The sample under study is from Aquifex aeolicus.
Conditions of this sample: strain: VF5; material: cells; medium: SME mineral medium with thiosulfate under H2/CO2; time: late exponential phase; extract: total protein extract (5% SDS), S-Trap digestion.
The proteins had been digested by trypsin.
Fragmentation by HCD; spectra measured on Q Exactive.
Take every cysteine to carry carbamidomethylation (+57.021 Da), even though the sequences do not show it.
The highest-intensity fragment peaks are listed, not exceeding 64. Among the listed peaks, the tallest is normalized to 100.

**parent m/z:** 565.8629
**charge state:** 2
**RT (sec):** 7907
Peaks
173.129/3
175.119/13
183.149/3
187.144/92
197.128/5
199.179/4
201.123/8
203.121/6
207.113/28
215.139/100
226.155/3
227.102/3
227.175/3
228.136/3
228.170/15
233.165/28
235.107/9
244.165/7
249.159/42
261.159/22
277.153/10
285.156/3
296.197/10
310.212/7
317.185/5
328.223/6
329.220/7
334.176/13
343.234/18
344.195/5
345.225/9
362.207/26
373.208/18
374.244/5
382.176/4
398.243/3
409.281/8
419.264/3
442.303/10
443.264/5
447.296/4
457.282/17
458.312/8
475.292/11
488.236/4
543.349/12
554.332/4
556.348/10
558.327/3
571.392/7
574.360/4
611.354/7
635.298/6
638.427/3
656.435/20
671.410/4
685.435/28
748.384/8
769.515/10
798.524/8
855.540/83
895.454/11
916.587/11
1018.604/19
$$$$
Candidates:
1. TLFLLTVKPV 99%
Formula: C56H95N11O13; Matched intensity: 43%; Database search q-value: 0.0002; Protein match: Ribosome-binding ATPase YchF (ychF, O66865); Species: Aquifex aeolicus; Precursor neutral mass: 1129.711 Da; Order not fixed by the main ion series: T1-L2, P9-V10
Fragment ions: 343.23 [y3], 442.30 [y4], 543.35 [y5], 656.44 [y6], 769.52 [y7], 215.14 [b2], 362.21 [b3], 475.29 [b4], 916.59 [b8], 638.43 [y6-H2O], 197.13 [b2-H2O], 344.20 [b3-H2O], 457.28 [b4-H2O], 671.41 [b6-H2O], 187.14 [a2], 447.30 [a4], 310.21 [int(LLT-H2O)], 328.22 [int(LLT)], 329.22 [int(TVK)], 374.24 [int(LFL)]